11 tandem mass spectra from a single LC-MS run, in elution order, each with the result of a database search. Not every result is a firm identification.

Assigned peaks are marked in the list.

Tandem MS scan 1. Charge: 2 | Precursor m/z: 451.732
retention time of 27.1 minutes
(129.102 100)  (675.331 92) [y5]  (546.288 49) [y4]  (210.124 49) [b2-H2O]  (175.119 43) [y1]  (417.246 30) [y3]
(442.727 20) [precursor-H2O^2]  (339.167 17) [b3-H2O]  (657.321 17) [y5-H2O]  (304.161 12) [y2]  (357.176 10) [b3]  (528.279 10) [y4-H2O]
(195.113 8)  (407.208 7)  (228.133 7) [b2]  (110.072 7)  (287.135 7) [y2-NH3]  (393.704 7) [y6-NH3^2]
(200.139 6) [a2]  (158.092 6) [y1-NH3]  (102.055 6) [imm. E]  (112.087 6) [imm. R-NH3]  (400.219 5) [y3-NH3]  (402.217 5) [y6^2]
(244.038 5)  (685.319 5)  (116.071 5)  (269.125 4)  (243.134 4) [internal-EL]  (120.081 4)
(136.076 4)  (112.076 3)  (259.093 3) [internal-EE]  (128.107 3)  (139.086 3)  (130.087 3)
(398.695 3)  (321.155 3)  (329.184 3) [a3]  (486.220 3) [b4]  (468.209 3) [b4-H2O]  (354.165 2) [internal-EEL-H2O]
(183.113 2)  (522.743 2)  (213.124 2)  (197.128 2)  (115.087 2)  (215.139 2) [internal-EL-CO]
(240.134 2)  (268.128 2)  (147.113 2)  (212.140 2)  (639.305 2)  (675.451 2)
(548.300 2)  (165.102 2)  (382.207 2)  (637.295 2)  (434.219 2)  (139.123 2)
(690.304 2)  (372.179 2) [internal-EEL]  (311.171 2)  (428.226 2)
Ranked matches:
- [Formyl]-AKEELER, strong, 90%
Molecular formula: C37H63N11O15
Precursor neutral mass: 901.449 Da

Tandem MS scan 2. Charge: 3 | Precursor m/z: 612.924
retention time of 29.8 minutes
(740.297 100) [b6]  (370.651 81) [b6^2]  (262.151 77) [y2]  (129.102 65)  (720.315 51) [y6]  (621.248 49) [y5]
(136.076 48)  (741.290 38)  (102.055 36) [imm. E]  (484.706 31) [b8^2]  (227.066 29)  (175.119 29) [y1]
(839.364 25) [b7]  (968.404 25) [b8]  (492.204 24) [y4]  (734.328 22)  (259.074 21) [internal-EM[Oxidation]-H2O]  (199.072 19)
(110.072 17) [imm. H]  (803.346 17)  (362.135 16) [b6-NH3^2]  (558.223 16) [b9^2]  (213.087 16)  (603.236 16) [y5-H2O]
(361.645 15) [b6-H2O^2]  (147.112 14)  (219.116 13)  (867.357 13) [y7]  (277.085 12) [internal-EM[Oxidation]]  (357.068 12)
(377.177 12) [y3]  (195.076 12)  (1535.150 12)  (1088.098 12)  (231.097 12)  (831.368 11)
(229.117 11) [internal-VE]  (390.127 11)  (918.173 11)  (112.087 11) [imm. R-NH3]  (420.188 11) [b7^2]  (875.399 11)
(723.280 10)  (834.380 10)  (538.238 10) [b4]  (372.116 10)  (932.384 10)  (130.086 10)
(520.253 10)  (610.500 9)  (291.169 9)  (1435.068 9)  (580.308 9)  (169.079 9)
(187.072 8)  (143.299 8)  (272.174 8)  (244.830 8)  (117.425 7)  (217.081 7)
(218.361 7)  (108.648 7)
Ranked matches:
- HREDSDVEM[Oxidation]VEDDSR as its M+2 isotope, very strong, 99%
Molecular formula: C70H111N23O33S
Precursor neutral mass: 1835.750 Da (M+2 peak)

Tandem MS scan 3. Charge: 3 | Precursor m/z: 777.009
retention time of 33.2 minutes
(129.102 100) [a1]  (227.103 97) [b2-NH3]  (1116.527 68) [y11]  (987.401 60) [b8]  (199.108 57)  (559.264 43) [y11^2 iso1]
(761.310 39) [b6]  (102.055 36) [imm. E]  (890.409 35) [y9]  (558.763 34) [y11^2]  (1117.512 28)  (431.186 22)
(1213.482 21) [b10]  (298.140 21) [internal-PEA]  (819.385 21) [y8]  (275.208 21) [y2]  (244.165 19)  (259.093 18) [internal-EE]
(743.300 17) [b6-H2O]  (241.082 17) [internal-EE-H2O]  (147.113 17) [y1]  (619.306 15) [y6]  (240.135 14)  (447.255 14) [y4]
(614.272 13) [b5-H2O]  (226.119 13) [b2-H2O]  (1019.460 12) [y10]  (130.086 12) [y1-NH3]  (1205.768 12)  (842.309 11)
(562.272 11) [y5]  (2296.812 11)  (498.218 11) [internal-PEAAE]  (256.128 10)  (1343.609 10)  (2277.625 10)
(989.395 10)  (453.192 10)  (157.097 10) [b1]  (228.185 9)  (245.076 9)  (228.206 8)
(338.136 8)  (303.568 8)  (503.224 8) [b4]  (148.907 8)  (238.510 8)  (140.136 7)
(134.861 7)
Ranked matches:
- [Formyl]-KSC[Carbamidomethyl]VEEPEPEPEAAEGDGDKK, strong, 85%
- KS[Formyl]C[Carbamidomethyl]VEEPEPEPEAAEGDGDKK, very weak, 5%
The peaks do not settle the modification site.
Molecular formula: C95H149N25O41S
Precursor neutral mass: 2328.005 Da

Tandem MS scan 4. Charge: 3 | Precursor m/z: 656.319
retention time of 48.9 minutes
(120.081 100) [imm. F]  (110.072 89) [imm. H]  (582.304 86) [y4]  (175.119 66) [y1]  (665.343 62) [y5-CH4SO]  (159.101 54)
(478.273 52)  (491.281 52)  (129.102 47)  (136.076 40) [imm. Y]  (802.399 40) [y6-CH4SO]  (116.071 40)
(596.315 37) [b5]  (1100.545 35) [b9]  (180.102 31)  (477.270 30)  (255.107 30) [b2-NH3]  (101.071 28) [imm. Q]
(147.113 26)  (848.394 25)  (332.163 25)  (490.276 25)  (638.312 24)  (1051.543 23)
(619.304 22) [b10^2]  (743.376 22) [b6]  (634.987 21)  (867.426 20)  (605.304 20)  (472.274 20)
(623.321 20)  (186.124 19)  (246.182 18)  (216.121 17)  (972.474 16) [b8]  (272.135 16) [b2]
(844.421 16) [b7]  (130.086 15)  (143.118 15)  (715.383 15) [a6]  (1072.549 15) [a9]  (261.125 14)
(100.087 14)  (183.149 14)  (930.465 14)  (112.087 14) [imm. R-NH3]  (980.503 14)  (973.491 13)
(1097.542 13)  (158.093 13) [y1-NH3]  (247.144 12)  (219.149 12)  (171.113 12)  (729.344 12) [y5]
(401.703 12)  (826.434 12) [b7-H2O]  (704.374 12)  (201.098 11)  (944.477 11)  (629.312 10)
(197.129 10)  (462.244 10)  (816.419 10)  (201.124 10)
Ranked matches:
- DRPINFTQQHM[Oxidation]PYFR as its M+1 isotope, very strong, 99%
Molecular formula: C88H128N26O24S
Precursor neutral mass: 1965.935 Da (M+1 peak)

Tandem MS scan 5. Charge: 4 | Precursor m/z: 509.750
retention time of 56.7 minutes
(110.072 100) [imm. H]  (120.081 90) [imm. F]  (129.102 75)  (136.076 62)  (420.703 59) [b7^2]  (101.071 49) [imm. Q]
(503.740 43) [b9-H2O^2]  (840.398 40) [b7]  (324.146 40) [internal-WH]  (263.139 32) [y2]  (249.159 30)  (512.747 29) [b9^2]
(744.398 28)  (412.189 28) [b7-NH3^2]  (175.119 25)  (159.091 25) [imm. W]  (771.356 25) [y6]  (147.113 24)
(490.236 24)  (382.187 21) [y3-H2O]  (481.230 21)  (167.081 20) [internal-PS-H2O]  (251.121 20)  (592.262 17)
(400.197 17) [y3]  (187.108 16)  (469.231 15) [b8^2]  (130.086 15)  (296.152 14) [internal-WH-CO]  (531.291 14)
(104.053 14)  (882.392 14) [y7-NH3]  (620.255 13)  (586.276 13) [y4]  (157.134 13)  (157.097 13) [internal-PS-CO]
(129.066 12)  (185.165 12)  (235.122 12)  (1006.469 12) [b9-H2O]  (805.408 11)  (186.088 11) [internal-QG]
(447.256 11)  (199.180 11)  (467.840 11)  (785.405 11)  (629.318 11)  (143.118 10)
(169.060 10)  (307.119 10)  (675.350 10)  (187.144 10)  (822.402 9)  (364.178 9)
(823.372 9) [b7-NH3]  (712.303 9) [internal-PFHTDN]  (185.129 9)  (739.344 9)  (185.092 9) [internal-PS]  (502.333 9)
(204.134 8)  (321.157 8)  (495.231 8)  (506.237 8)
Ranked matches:
- KPFHTDNPSIQGQWHPF, strong, 90%
Molecular formula: C95H130N26O25
Precursor neutral mass: 2034.971 Da

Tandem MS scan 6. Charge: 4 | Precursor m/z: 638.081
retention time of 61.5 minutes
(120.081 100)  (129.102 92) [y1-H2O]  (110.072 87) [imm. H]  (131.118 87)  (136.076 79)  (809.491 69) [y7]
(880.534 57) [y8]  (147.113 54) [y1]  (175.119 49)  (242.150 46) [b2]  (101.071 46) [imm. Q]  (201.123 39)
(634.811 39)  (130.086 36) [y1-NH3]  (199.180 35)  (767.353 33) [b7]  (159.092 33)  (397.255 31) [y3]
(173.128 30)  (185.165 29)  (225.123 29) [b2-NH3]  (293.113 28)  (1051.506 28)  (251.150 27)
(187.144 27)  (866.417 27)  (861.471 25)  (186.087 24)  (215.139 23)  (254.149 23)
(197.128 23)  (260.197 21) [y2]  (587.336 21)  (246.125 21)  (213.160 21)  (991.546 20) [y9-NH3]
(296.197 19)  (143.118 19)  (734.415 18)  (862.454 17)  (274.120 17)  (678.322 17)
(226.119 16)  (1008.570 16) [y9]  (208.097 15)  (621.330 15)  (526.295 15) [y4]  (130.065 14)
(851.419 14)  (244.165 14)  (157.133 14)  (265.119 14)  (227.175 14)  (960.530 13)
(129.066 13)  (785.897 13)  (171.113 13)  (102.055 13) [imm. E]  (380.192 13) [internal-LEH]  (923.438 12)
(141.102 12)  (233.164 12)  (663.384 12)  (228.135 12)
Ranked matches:
- LQGEMAHIQVGQM[Oxidation]TQAGLLEHLK as its M+1 isotope, moderate, 75%
- LQGEM[Oxidation]AHIQVGQMTQAGLLEHLK as its M+1 isotope, very weak, 10%
The peaks do not settle the modification site.
Precursor neutral mass: 2548.295 Da (M+1 peak)

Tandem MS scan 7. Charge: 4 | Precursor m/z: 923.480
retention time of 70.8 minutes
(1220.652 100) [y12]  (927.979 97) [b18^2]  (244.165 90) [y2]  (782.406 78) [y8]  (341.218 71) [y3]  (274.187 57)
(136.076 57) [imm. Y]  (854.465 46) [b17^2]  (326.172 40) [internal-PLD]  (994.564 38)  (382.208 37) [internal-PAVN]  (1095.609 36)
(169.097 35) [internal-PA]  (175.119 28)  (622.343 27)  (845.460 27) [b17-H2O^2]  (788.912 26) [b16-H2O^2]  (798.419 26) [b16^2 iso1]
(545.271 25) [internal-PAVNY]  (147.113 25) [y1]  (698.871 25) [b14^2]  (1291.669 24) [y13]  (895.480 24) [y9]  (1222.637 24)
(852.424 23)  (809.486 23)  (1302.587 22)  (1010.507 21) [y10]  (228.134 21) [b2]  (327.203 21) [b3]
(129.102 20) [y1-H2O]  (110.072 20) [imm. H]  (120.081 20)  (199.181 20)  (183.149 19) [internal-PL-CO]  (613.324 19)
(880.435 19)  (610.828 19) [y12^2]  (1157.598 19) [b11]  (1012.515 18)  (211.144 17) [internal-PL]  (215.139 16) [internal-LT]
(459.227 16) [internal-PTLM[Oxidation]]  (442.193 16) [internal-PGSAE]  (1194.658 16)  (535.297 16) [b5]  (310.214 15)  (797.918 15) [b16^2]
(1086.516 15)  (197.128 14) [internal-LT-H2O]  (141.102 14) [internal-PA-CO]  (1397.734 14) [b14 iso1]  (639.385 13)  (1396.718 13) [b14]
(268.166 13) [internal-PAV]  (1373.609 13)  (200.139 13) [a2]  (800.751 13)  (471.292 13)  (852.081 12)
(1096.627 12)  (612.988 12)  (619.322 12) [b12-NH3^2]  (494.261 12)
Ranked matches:
- NLVAHSPLTSHPAAPTLM[Oxidation]PAVNYAPLDLPGSAEPPK as its M+1 isotope, moderate, 80%
- NLVAHSPLTSHPAAPTLM[Oxidation]PAVN[Deamidated]YAPLDLPGSAEPPK, very weak, 10%
Either deamidation, or the instrument picked a heavier isotope.
Precursor neutral mass: 3689.891 Da (M+1 peak)

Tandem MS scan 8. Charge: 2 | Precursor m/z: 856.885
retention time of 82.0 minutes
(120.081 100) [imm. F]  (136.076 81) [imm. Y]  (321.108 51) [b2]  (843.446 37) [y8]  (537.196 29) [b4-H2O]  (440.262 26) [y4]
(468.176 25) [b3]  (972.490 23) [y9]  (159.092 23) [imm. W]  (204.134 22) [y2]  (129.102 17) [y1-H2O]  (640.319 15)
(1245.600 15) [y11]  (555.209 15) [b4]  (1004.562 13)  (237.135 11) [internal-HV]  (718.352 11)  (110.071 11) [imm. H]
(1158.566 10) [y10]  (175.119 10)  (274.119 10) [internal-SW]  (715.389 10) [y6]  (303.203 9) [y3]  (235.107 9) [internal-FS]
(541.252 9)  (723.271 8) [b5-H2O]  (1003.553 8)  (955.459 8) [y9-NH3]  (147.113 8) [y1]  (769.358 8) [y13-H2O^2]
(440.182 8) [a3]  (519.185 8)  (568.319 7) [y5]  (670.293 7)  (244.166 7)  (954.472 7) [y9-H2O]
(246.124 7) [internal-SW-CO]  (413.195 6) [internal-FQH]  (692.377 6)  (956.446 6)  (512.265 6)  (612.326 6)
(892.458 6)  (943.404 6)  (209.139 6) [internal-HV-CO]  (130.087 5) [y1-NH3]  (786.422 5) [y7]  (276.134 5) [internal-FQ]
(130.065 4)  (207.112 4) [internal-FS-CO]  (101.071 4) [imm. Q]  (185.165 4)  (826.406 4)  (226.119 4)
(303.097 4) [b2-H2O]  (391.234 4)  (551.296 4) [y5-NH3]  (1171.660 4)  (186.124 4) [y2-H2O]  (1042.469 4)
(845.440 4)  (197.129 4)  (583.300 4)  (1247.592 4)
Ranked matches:
- [Formyl]-EYFSWEGAFQHVGK, strong, 90%
Molecular formula: C81H105N19O23
Precursor neutral mass: 1711.755 Da

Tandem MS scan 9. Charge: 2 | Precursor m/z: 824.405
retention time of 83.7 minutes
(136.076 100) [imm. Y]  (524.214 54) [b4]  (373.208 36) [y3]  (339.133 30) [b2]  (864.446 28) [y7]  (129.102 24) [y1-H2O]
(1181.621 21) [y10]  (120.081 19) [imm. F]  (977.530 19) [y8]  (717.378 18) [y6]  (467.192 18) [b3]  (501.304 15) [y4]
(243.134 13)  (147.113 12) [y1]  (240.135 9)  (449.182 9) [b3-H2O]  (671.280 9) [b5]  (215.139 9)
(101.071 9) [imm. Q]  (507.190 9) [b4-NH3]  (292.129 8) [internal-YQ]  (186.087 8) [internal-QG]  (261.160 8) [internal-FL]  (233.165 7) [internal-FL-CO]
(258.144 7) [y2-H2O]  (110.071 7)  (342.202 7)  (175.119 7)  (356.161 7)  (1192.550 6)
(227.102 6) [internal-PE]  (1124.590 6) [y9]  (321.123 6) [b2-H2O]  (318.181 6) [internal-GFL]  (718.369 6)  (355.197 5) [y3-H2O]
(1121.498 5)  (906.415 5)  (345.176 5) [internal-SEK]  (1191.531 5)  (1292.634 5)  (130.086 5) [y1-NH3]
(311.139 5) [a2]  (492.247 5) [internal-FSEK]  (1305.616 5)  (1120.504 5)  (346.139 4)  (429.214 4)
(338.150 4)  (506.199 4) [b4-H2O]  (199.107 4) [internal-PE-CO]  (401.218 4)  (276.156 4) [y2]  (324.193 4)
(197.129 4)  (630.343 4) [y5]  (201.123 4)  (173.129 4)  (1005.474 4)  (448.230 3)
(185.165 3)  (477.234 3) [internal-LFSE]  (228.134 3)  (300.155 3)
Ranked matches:
- [Formyl]-FYQGFLFSEKPEK, strong, 85%
Molecular formula: C80H110N16O22
Precursor neutral mass: 1646.795 Da

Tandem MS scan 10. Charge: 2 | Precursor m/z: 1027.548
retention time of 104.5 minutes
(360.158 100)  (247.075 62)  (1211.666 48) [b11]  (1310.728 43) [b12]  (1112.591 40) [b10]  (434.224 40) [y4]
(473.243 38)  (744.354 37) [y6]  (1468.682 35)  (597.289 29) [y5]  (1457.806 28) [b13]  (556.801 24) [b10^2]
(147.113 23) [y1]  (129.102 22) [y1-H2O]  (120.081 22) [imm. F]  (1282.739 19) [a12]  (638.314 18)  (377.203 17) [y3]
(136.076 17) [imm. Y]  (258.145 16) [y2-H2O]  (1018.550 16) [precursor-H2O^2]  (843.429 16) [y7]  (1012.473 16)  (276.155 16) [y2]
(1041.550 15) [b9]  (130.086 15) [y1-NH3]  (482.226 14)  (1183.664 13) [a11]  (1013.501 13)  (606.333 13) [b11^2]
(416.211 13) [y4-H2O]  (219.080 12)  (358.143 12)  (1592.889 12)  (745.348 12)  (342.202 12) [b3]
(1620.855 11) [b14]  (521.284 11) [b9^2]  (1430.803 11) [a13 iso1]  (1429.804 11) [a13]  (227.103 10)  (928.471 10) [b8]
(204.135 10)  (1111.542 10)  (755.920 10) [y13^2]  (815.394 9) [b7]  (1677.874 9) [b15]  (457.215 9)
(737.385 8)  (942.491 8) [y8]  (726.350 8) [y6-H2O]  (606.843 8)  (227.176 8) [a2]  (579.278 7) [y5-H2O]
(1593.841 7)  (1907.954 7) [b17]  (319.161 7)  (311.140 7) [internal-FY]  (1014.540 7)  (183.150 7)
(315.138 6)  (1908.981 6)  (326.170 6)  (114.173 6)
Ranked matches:
- [Formyl]-IISSDRDLLAVVFYGTEK, weak, 45%
- IIS[Formyl]SDRDLLAVVFYGTEK, weak, 40%
The peaks do not settle the modification site.
Precursor neutral mass: 2053.081 Da

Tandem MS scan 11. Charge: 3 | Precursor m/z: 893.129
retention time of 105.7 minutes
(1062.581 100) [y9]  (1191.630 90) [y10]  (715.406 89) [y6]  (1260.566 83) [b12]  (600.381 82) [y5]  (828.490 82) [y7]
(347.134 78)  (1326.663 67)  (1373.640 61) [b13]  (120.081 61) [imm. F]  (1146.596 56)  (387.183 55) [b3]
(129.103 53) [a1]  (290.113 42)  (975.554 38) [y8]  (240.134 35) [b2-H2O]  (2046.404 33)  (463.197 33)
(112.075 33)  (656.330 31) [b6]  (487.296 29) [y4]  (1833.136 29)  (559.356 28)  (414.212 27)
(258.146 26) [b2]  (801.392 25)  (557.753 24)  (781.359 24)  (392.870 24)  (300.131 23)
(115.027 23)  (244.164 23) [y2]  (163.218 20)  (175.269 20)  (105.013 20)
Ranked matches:
- [Formyl]-KTEPATGFIDGDLIESFLDISRPK, moderate, 70%
- KT[Formyl]EPATGFIDGDLIESFLDISRPK, very weak, 20%
The peaks do not settle the modification site.
Precursor neutral mass: 2676.365 Da

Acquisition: Origin (species): Homo sapiens. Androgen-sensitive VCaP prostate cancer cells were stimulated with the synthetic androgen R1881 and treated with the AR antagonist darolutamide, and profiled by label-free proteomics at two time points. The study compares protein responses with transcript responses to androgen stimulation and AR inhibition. Recorded for this sample: strain: VCaP; material: prostate cancer cell line. The peptides come from proteins digested with trypsin. Fragment spectra were generated by HCD and measured on Q Exactive Plus.